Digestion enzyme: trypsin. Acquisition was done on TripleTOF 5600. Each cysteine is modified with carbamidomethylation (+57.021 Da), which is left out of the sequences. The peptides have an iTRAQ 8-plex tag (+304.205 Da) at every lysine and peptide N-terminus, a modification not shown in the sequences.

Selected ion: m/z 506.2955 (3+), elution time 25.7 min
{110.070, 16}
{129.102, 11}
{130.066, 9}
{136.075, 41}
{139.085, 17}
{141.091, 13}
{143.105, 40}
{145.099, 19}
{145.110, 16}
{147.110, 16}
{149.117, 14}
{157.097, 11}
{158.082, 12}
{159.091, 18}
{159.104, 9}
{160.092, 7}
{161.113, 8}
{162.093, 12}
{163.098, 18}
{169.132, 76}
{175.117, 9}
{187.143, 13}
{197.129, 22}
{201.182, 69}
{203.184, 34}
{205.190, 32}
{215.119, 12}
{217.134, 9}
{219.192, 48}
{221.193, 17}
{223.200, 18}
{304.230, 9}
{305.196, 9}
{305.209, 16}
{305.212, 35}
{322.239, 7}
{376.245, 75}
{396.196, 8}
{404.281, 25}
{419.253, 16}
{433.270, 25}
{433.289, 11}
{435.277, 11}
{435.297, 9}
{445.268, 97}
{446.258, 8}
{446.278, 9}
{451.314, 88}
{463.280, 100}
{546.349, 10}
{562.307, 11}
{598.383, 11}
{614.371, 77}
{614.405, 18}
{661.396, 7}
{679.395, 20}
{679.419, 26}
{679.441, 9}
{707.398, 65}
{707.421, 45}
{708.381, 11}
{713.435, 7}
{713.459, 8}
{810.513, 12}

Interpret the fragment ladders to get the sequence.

The precursor has m/z 506.2955 and charge 3+, which gives a neutral mass of 1515.865 Da.

For the y series, read from the C-terminus and start from water plus a proton (19.018):
y1 451.314: +432.296 = K(+304.21)
y2 614.371: +163.057 = Y
y3 713.459: +99.088 = V
y4 810.513: +97.054 = P
What remains between the final y ion and the whole peptide (MH+)? 706.36 = a gap, not read here

The b ions, taken from the N-terminus, build up from a proton (1.007):
b1 376.245: +375.238 = A with the terminal +304.21
b2 463.280: +87.035 = S
b4 707.398: +244.118 = a gap (could be F + P, or L/I + M, in either order)

From these steps alone: AS{244.118}PVYK.

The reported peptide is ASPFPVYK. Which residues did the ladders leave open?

- PF: calculated 244.121, observed 244.118
Its calculated mass is 1515.891 Da, and the precursor gives 1515.865.

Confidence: very likely
Peak identities: 136.075 imm Y | 305.212 whole tag | 376.245 b1 | 435.277 a2 | 445.268 b2-H2O | 451.314 y1 | 463.280 b2 | 614.371 y2 | 707.398 b4 | 713.459 y3 | 810.513 y4